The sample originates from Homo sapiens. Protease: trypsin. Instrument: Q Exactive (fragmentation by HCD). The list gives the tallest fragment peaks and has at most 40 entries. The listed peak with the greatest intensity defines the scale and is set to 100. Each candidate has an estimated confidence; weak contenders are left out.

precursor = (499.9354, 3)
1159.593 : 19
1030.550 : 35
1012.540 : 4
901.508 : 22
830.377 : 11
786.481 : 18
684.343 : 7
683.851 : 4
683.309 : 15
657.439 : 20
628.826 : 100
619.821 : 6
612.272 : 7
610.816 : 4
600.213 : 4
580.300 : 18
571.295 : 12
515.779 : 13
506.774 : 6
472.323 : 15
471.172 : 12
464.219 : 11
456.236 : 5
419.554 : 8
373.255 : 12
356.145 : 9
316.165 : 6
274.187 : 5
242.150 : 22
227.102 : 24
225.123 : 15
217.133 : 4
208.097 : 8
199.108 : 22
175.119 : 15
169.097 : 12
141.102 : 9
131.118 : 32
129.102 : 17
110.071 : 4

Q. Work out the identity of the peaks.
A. 175.119 (y1+ +R); 274.187 (y2+ +V); 373.255 (y3+ +V); 472.323 (y4+ +V); 657.439 (y6+ +GK); 786.481 (y7+ +E); 901.508 (y8+ +D); 1030.550 (y9+ +E); 515.779 (y9++); 1159.593 (y10+ +E); 580.300 (y10++); 628.826 (y11++ +P); 419.554 (y11+++); 242.150 (b2+ +IQ); 1012.540 (y9-H2O+); 506.774 (y9-H2O++); 571.295 (y10-H2O++); 619.821 (y11-H2O++); 683.851 (y12-H2O++); 684.343 (y12-NH3++); 225.123 (b2-NH3+); 199.108 (internal PE-CO); 227.102 (internal PE); 356.145 (internal PEE); 471.172 (internal PEED); 600.213 (internal PEEDE)

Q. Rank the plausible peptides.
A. IQPEEDEGKVVVR
Confidence: confident, 99%